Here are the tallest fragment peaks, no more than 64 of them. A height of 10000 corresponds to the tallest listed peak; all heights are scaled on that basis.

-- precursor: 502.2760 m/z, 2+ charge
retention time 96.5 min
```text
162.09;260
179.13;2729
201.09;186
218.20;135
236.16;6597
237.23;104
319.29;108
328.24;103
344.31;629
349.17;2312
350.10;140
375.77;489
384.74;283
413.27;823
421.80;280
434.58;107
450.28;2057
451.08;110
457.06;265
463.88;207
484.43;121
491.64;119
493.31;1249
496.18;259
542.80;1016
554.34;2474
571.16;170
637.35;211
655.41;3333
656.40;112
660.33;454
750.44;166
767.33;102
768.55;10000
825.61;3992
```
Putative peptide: (+229.16)-NPITIGC(+57.02) (99%)
PTMs: a TMT 6/10/11-plex tag on the N-terminus and carbamidomethylation on C7
Molecular formula: C40[13C]4H75N10[15N]O13S
Calculated mass: 1002.5371 Da
Precursor mass error: +0.3 ppm
Intensity explained: 90%
Backbone bonds with an ion: 5 of 6
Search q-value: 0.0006
From protein: NAD(P) transhydrogenase, mitochondrial (PAPYR_8461, B0F474)
Species: Paratrimastix pyriformis
Specificity: one end was not made by the enzyme
Peaks accounted for:
179.13 → y1
236.16 → y2
349.17 → y3
450.28 → y4
660.33 → y6
344.31 → b1
554.34 → b3
655.41 → b4
768.55 → b5
825.61 → b6
162.09 → y1-NH3
637.35 → b4-H2O
413.27 → a2
493.31 → parent-H2O(2+)
350.10 → y3 isotope
656.40 → b4 isotope

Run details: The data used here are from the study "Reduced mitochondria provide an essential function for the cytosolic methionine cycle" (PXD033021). Source organism: Paratrimastix pyriformis. Sample conditions: material: cells; tmt channels: differential centrifugation subcellular fractions (LOPIT). For digestion, trypsin was used. Data were collected with CID fragmentation on Orbitrap Fusion. Fragment m/z values are accurate only to about 0.5.